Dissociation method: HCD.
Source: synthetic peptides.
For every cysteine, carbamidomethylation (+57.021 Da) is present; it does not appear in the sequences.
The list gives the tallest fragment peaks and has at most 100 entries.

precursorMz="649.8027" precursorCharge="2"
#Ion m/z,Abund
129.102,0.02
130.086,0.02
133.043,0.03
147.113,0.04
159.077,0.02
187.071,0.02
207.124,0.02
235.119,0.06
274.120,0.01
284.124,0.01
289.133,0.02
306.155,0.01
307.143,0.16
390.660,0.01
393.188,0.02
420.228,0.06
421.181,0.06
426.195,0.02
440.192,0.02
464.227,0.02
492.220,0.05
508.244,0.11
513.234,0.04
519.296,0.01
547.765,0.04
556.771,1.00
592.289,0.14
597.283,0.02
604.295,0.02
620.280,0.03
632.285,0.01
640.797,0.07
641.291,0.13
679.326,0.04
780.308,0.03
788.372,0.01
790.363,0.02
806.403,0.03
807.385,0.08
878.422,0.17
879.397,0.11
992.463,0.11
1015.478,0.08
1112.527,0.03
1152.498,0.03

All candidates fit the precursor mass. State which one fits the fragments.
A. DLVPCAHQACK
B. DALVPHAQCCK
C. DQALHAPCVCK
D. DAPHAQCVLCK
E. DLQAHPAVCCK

D

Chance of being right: 0.99
Fragment ions: 129.102: y1-18 | 130.086: y1-17 | 133.043: imm(C(cam)) | 147.113: y1 | 159.077: a2 | 187.071: b2 | 207.124: internal PH-28 | 235.119: internal PH | 274.120: internal LC | 284.124: b3 | 289.133: y2-18 | 306.155: internal APH | 307.143: y2 | 390.660: b7^2+ | 393.188: a4 | 420.228: y3 | 421.181: b4 | 440.192: b8^2+ | 464.227: a5 | 492.220: b5 | 508.244: y8^2+ | 519.296: y4 | 556.771: y9^2+ | 592.289: y10^2+ | 620.280: b6 | 640.797: parent-18^2+ | 641.291: parent-17^2+ | 679.326: y5 | 780.308: b7 | 790.363: y6-17 | 807.385: y6 | 878.422: y7 | 992.463: b9 | 1015.478: y8 | 1112.527: y9 | 1152.498: b10